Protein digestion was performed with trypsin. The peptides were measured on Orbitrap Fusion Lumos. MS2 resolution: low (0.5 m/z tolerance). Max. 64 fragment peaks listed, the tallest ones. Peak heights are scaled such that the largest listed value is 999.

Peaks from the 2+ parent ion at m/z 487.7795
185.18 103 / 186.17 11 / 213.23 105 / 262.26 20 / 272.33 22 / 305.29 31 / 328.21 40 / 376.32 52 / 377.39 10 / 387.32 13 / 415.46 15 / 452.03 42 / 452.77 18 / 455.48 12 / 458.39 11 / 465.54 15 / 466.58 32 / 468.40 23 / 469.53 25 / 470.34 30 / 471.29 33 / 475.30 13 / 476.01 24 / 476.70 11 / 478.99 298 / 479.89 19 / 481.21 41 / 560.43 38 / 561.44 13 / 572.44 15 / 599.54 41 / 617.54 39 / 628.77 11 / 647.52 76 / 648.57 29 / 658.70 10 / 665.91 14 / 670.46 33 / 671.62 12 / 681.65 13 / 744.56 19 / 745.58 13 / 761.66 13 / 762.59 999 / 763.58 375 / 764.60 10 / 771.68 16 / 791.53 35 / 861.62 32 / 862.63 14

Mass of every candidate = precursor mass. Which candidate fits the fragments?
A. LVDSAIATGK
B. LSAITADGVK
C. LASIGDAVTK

LVDSAIATGK, listed as A. Matched b and y ions stand at 12 for A, 3 for B and 4 for C.

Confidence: almost certain
Fragment annotation:
- y8+, 762.59
- y8+ iso1, 763.58
- prec-H2O++, 478.99
- b2+, 213.23
- a2+, 185.18
- y7+, 647.52
- y4+, 376.32
- b6+, 599.54
- b3+, 328.21
- y6+, 560.43
- y5-H2O+, 471.29
- b7+, 670.46
- y9+, 861.62
- y3+, 305.29
- y7+ iso1, 648.57
- b5-H2O+, 468.40
- y9+ iso1, 862.63
- y6+ iso1, 561.44
- b7+ iso1, 671.62
- y4+ iso1, 377.39